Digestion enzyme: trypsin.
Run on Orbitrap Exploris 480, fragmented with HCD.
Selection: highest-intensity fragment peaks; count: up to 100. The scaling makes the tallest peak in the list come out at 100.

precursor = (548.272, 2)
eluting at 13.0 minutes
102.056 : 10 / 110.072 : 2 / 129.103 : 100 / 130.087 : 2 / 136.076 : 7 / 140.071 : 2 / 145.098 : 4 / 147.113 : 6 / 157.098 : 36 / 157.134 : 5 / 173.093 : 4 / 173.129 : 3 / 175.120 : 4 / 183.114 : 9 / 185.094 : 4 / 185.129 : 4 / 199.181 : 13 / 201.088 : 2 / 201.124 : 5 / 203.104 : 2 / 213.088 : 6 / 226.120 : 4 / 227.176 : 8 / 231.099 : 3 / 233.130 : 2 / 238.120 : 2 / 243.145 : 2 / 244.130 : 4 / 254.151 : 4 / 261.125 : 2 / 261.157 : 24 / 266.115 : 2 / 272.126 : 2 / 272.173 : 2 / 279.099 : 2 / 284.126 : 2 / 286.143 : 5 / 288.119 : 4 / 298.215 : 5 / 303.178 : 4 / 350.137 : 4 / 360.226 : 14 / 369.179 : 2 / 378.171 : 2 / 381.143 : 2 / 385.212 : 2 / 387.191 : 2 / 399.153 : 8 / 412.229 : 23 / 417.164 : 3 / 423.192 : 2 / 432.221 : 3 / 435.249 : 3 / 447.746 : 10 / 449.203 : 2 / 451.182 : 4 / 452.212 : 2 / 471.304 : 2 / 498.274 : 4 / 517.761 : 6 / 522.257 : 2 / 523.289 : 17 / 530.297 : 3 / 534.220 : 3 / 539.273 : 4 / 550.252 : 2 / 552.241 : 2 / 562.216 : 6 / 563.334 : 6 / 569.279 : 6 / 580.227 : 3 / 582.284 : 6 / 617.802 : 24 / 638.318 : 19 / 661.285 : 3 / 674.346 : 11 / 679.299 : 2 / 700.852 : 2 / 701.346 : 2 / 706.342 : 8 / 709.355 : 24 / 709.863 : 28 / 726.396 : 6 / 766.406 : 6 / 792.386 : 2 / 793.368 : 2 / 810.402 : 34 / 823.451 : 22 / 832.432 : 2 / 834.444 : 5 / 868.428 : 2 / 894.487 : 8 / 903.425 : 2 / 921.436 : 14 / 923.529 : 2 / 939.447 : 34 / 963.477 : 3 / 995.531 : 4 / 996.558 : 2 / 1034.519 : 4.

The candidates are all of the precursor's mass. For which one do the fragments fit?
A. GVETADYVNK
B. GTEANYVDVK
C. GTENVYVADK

GVETADYVNK, option A. Matches (b and y ions) = 11 for A, 2 for B and 2 for C.

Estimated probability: 99%
Interpreted peaks:
| m/z | ion |
|---|---|
| 147.113 | y1 |
| 261.157 | y2 |
| 360.226 | y3 |
| 523.289 | y4 |
| 638.318 | y5 |
| 709.355 | y6 |
| 810.402 | y7 |
| 939.447 | y8 |
| 157.098 | b2 |
| 286.143 | b3 |
| 387.191 | b4 |
| 130.087 | y1-17 |
| 243.145 | y2-18 |
| 244.130 | y2-17 |
| 792.386 | y7-18 |
| 921.436 | y8-18 |
| 369.179 | b4-18 |
| 129.103 | a2 |
| 145.098 | internal TA-28 |
| 173.093 | internal TA |
| 203.104 | internal ET-28 |
| 213.088 | internal ET-18 |
| 231.099 | internal ET |
| 279.099 | internal DY |
| 288.119 | internal TAD |
| 350.137 | internal ADY |
| 417.164 | internal ETAD |
| 449.203 | internal ADYV |
| 451.182 | internal TADY |
| 102.056 | E immonium |
| 136.076 | Y immonium |
Looks chimeric with: LLAIAEAEKHHEQR, charge 3, m/z 548.97; its peaks: y1 175.120, b2 227.176, b3 298.215, y2 303.178, y3 432.221, y4 569.279, y5 706.342, y7 963.477, y8 1034.519